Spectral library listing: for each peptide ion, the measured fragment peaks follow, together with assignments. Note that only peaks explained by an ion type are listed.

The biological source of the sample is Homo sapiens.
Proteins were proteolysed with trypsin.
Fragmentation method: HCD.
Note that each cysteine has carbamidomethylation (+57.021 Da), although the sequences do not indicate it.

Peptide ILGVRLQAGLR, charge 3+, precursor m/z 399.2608
112.09 | 3 imm. R-NH3; 129.10 | 15 internal GV-CO; 143.12 | 10 internal LG-CO; 157.10 | 4 internal GV
158.09 | 8 y1-NH3; 171.11 | 4 internal LG; 175.12 | 31 y1; 199.18 | 57 a2
227.18 | 10 b2; 271.18 | 4 y2-NH3; 313.20 | 6 internal GVR; 345.23 | 5 y3
416.26 | 10 y4; 426.28 | 3 internal LGVR; 476.79 | 4 y9-NH3(2+); 485.30 | 100 y9(2+)
527.29 | 4 y5-NH3; 533.33 | 6 y10-NH3(2+); 541.85 | 47 y10(2+); 544.32 | 9 y5
657.41 | 21 y6; 796.48 | 16 y7-NH3; 813.50 | 4 y7
Confidence in the match: 0.99